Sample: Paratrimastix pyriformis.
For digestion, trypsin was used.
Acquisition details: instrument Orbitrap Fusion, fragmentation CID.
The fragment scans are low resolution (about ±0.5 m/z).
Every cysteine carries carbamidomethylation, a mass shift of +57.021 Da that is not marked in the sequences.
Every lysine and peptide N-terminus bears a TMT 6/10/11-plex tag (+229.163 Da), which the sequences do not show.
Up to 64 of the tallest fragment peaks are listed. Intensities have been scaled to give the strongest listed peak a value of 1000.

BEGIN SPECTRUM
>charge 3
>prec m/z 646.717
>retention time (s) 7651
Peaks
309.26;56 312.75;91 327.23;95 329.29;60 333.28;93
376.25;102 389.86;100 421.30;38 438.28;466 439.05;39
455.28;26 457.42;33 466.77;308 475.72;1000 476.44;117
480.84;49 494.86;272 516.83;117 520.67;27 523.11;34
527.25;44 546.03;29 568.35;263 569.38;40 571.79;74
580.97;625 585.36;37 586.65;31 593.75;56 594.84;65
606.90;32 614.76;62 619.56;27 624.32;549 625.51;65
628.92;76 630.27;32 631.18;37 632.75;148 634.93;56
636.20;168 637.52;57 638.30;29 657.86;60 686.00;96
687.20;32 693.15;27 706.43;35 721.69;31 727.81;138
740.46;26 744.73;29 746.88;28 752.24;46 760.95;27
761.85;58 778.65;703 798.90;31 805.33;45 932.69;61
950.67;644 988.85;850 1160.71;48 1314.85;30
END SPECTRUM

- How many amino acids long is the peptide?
  The peptide is 17 residues long.

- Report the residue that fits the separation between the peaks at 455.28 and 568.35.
  Gap of 113.07 observed, consistent with residue mass 113.08 for leucine or isoleucine (L/I).

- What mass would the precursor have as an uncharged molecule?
  Applying (m/z − 1.00728) × 3 yields 1937.129 Da.

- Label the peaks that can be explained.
  329.29 is y3 +PGR, 527.25 is y5 +PT, 624.32 is y6 +P, 312.75 is y6^2+, 950.67 is y9 +PTQ, 475.72 is y9^2+, 1160.71 is y11 +PI, 580.97 is y11^2+, 686.00 is y13^2+ +PL, 327.23 is b1 +P, 455.28 is b3 +GA, 568.35 is b4 +I, 333.28 is b5^2+ +P, 778.65 is b6 +L, 389.86 is b6^2+, 988.85 is b8 +PI, 494.86 is b8^2+, 1314.85 is b11 +PTQ, 438.28 is b7^2+ or b3-NH3, 569.38 is b4 iso1, 625.51 is y6 iso1

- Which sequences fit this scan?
  PGAIPLPIPTQPPTPGR
Estimated probability: 99%
Close rivals: none

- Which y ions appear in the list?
  y3, y5, y6, y9, y11 and y13.